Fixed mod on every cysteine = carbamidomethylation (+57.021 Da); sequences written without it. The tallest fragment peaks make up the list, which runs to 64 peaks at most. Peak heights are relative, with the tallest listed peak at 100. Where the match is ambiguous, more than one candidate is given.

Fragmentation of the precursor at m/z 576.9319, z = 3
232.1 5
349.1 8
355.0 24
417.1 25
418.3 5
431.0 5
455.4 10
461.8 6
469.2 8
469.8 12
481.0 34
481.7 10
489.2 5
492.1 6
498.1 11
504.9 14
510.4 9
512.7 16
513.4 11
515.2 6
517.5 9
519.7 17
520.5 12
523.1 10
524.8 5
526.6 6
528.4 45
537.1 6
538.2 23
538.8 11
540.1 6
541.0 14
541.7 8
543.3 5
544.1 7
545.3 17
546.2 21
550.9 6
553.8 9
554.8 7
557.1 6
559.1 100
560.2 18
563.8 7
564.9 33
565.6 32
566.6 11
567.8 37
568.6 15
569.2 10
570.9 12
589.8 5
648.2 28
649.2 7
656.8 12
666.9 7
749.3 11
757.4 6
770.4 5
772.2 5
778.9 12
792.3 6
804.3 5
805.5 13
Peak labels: 417.1: y4; 778.9: y17 2+; 469.8: b11 2+; 563.8: b13 2+; 656.8: b15 2+; 749.3: b17 2+; 418.3: y4 M+1
Sequence: ATSSSSSSSGVGMSVGQGR, probability 0.90
Mods: none
Calculated mass: 1727.7744 Da
Mass error: -0.3 ppm
Bond coverage: 5 of 18
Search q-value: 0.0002
Species: Mus musculus
Neutral mass: 1727.774 Da
Stretches of unproven order: A1-T2, S3-V11, G12-M13, S14-V15, G16-Q17, G18-R19

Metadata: Sample source (organism): Mus musculus. Recorded for this sample: material: retina. Digest: trypsin. Spectra were acquired by CID fragmentation; the instrument was Orbitrap Eclipse. Fragments were measured at unit resolution, so match them within 0.5 m/z.